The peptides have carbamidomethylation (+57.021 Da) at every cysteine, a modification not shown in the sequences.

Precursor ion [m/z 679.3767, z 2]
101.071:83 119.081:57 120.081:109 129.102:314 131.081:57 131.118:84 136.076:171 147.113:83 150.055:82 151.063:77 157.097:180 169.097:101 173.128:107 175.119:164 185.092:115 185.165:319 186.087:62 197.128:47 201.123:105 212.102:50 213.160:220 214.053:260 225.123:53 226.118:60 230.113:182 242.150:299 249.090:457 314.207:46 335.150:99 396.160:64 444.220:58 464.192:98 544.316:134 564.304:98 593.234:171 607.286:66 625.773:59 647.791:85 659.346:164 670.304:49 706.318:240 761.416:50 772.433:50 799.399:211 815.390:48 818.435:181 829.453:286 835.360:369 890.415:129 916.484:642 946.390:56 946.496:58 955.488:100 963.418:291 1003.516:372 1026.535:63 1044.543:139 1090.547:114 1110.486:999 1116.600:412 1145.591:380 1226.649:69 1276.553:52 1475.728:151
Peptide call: LVTQSGLDLQQR - very high, 99%
PTMs: none
Chemical formula: C57H100N18O20
Theoretical neutral mass: 1356.7361 Da
Precursor error: +2.0 ppm
Share of listed intensity explained: 26%
Bonds covered: 8 of 11
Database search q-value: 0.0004
Observed mass: 1356.739 Da
Fragment annotation:
  101.071 imm Q
  175.119 y1
  185.165 a2
  213.160 b2
  314.207 b3
  544.316 y4
  659.346 y5
  772.433 y6
  829.453 y7
  916.484 y8
  1026.535 y9-H2O
  1044.543 y9
  1145.591 y10
  1226.649 y11-H2O

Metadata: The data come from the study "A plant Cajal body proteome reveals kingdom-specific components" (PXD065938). The sample originates from Nicotiana benthamiana. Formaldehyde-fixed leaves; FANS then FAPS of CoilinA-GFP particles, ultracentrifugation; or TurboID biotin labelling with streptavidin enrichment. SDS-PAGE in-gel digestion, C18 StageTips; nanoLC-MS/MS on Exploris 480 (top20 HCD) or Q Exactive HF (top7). Experimental condition: material: leaf nuclear fractions and isolated Cajal bodies; extract: fluorescence-activated sorted nuclei and particles, crosslink reversed; method: label-free, Orbitrap Exploris 480, top20 HCD; pooled peak list. Digested with trypsin. Where isotope peaks gave a fragment's charge, it was converted to its singly charged m/z.